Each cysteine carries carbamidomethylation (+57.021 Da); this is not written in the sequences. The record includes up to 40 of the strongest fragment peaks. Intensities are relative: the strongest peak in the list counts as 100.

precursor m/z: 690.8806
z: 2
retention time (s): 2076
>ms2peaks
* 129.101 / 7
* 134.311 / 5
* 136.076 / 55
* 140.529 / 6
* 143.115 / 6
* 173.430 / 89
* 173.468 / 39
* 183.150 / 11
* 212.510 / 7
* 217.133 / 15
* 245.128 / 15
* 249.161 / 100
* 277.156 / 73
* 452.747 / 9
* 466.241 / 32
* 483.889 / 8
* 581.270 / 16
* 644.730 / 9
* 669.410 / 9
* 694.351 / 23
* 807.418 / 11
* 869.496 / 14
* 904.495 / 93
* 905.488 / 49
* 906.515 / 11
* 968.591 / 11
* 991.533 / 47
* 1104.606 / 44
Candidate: LYLSPILDAYGR [99%]
PTMs: none; Molecular formula: C65H101N15O18; Calculated monoisotopic mass: 1379.7449 Da; Mass error: +1.3 ppm; Explained intensity: 61%; Bond coverage: 6 of 11; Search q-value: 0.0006; Stretches of unproven order: L1-Y2, P5-I6, A9-R12
Ions assigned: 249.161 a2, 904.495 y8, 277.156 b2, 136.076 imm(Y), 991.533 y9, 1104.606 y10, 466.241 y4, 694.351 y6, 581.270 y5, 669.410 b6-H2O, 452.747 y8^2

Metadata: The sample originates from Fusobacterium nucleatum subsp. nucleatum ATCC 23726. Sample details: strain: ATCC 23726. The enzyme used for digestion was trypsin. The peptide ions were fragmented by HCD; the mass spectrometer was Orbitrap Fusion.